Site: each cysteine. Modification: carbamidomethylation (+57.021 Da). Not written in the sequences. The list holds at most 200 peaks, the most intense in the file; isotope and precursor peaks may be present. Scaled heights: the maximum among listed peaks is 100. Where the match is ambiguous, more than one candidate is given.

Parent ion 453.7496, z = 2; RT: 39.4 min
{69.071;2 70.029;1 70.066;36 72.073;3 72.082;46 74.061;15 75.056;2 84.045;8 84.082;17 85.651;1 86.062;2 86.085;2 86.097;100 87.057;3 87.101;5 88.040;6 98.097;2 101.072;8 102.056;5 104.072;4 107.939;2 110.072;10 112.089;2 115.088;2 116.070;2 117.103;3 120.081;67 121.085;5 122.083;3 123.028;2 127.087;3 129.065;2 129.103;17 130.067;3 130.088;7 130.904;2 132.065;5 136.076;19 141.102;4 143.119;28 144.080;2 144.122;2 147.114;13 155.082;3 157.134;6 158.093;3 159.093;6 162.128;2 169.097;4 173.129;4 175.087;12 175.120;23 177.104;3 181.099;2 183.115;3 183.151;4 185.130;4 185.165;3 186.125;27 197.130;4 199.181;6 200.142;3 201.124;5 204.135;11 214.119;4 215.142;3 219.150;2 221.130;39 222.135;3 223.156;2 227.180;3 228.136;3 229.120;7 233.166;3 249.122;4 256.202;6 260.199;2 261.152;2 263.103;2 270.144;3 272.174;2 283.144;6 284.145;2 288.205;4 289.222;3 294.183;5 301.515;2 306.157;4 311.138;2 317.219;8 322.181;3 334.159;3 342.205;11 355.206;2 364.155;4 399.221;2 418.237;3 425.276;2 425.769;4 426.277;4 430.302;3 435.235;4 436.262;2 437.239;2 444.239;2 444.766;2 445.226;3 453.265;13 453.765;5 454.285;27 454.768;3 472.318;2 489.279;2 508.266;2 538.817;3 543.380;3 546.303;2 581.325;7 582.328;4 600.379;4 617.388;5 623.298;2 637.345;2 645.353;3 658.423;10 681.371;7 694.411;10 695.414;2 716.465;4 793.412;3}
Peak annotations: 175.120 is y1 +R, 322.181 is y2 +F, 508.266 is y3 +W, 623.298 is y4 +D, 793.412 is y6 +AV, 185.130 is b2 +LA, 399.221 is b4 +VD, 158.093 is y1-NH3, 157.134 is a2, 256.202 is a3, 445.226 is prec-NH3++, 72.082 is immonium V, 86.097 is immonium L/I, 88.040 is immonium D, 112.089 is immonium R-NH3, 120.081 is immonium F, 159.093 is immonium W, 87.101 is immonium L/I iso1, 121.085 is immonium F iso1
Likeliest peptide: LAVDWFR
Confidence: 95%
Mods: none
Precursor mass error: +9.6 ppm
Bond coverage: 6 of 6
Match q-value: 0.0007
Organism: Homo sapiens

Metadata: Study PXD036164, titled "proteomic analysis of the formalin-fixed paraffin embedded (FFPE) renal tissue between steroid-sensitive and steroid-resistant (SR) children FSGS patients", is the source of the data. The analysed material came from Homo sapiens. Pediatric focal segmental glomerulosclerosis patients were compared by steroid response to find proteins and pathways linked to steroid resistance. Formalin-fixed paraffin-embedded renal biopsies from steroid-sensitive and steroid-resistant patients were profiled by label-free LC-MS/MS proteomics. Proteins were subjected to digestion with trypsin. The instrument in this experiment was Q Exactive HF; ions were fragmented by HCD.